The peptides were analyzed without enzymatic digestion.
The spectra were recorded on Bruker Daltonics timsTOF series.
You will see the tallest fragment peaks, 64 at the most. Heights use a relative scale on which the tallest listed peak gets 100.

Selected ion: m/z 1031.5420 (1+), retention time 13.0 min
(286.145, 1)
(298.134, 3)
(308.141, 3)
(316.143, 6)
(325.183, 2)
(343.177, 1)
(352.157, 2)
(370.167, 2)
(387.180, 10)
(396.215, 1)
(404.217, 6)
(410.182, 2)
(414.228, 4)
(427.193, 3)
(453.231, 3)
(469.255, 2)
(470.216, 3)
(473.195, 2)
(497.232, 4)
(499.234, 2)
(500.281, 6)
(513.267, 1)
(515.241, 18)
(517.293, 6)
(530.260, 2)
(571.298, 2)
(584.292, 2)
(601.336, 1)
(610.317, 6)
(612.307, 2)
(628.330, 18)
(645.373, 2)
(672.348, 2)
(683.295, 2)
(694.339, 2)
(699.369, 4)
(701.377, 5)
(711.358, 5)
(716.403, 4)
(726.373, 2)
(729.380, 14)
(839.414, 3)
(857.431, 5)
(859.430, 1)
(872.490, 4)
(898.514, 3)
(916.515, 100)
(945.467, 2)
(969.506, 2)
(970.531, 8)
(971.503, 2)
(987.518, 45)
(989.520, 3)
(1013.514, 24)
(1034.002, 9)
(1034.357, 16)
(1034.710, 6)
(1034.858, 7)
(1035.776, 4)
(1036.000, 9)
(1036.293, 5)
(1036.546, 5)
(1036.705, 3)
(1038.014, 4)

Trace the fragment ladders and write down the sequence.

The uncharged mass of the precursor at m/z 1031.5420 (1+) is 1030.535 Da.

y series read C-terminus first; origin at water plus a proton (19.018):
y? 404.217: +385.199 = residues left unassigned
y? 517.293: +113.076 = L/I
y? 716.403: +199.110 = perhaps A + Q (order unknown)
y? 916.515: +200.112 = perhaps L/I + S, or T + V (order unknown)
Last y -> MH+ (whole peptide): 115.03 = D

b ions read from the N-terminal end; the starting point is a proton (1.007):
b? 316.143: +315.136 = perhaps E + W (order unknown)
b? 387.180: +71.037 = A
b? 515.241: +128.061 = Q
b? 628.330: +113.089 = L/I
b? 729.380: +101.050 = T
b? 857.431: +128.051 = Q
MH+ minus water minus the last b ion: 156.10 = R

So far the sequence reads D[200.112 Da]AQLTQR, with masses in place of the unread parts. Each L may be isoleucine.

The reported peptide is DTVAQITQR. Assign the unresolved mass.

200.112: TV, 200.116 by calculation
Whole peptide: calculated 1030.541 Da, measured 1030.535.

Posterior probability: 99%
Peak annotations: 916.52 [y8], 1013.51 [precursor-H2O], 515.24 [b5], 628.33 [b6], 729.38 [b7], 387.18 [b4], 517.29 [y4], 316.14 [b3], 610.32 [b6-H2O], 500.28 [y4-NH3], 404.22 [y3], 857.43 [b8], 701.38 [a7], 711.36 [b7-H2O], 497.23 [b5-H2O], 414.23 [internal-AQIT], 699.37 [y6-NH3], 716.40 [y6], 898.51 [y8-H2O], 839.41 [b8-H2O], 645.37 [y5]